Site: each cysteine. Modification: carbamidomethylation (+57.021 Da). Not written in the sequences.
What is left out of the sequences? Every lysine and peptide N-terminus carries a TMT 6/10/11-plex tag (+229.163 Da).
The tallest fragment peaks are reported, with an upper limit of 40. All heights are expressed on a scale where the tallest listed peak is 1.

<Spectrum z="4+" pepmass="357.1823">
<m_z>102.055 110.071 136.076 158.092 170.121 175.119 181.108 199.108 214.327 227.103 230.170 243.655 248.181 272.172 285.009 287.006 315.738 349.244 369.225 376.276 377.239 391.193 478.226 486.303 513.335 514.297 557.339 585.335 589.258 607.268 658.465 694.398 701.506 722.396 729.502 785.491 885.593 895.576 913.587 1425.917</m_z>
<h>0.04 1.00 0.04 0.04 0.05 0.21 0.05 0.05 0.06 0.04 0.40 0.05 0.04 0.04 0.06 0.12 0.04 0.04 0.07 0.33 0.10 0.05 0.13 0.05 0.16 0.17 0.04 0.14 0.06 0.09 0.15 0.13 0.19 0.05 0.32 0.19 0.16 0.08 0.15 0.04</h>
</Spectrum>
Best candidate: FHAHPESSER - secure
Modified residues: only the fixed ones
Molecular formula: C59[13C]4H93N18[15N]O19
Calculated mass: 1424.7000 Da
Error: +0.1 ppm
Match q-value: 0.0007
Protein: Myomegalin (PDE4DIP, Q5VU43)
Precursor neutral mass: 1424.700 Da
Fragment assignments:
- y1, 175.119
- y3, 391.193
- y4, 478.226
- y5, 607.268
- b1, 377.239
- b2, 514.297
- b3, 585.335
- b4, 722.396
- y1-17, 158.092
- y5-18, 589.258
- a1, 349.244
- a2, 486.303
- a3, 557.339
- a4, 694.398
- int. PE-28, 199.108
- int. PE, 227.103
- Imm-E, 102.055
- Imm-H, 110.071
- cleaved tag, 230.170

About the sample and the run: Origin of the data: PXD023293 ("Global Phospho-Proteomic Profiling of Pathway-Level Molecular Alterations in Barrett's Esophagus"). Sample: Homo sapiens. Sample conditions: material: esophageal biopsy; multiplexed: Barrett's esophagus, paired adjacent normal and non-Barrett's control biopsies. Digestion was done with trypsin. The mass spectrometer was Q Exactive HF-X. Multiply charged fragments may be listed at their singly charged m/z, since the data were charge-deconvoluted.